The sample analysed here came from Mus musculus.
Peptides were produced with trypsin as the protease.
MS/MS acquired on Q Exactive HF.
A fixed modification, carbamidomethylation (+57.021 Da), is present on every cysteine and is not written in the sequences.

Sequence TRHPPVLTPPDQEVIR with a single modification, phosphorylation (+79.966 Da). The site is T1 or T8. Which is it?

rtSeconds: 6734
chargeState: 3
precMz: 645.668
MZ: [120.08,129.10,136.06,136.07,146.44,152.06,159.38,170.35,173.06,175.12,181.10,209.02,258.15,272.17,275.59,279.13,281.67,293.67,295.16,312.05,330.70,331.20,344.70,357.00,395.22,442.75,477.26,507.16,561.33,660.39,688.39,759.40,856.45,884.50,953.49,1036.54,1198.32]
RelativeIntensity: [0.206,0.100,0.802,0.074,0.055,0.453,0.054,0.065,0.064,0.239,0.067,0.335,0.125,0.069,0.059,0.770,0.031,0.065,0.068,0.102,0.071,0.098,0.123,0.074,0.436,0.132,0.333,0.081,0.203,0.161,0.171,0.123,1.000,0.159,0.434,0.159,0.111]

Looking at b2 at 258.15, b3 at 395.22 and b6 at 688.39, the match is with T8, not with T1. Site = T8; peptide = TRHPPVLT[Phospho]PPDQEVIR.

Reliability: very strong, 99%
Interpreted peaks: 175.12 -> y1, 258.15 -> b2, 295.16 -> b5(2+), 344.70 -> b6(2+), 395.22 -> b3, 442.75 -> b8-H3PO4(2+), 477.26 -> y8(2+), 660.39 -> a6, 688.39 -> b6, 759.40 -> y6, 856.45 -> y7, 884.50 -> b8-H3PO4, 953.49 -> y8, 1036.54 -> y9-H3PO4